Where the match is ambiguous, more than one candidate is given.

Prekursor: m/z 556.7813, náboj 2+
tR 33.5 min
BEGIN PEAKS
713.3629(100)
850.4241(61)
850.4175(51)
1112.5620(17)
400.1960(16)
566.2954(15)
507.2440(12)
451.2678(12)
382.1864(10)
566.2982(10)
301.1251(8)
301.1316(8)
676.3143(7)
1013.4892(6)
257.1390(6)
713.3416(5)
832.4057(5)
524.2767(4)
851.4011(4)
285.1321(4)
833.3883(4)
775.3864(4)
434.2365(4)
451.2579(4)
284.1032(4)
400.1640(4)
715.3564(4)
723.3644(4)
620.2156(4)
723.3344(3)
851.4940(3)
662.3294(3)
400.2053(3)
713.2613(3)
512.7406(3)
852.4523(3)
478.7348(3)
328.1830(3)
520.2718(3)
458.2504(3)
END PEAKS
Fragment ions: [(301.1316, "internal YH"), (382.1864, "b3-H2O"), (400.1640, "internal HFD"), (400.1960, "b3"), (434.2365, "y3-NH3"), (451.2678, "y3"), (507.2440, "y7++"), (566.2954, "y4"), (713.3629, "y5"), (775.3864, "b6"), (832.4057, "y6-H2O"), (833.3883, "y6-NH3"), (850.4175, "y6"), (1013.4892, "y7"), (1112.5620, "precursor")]
Top hit: VYHFDLYR
Estimated confidence: confident, 99%
Modifications: none
Chemical formula: C54H73N13O13
Calculated mass: 1111.5451 Da
Mass error: +2.7 ppm
Matched intensity: 63%
Species: Chryseobacterium nematophagum

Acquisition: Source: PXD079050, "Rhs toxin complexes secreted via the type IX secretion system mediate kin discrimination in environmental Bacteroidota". Sample source (organism): Chryseobacterium nematophagum. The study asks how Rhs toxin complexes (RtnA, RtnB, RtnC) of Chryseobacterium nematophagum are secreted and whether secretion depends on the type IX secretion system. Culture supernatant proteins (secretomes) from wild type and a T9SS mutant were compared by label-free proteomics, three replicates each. Conditions of this sample: material: culture supernatant (secreted proteins); time: overnight culture; extract: TCA precipitation. Digestion of the proteins employed trypsin. Instrument of acquisition: timsTOF HT.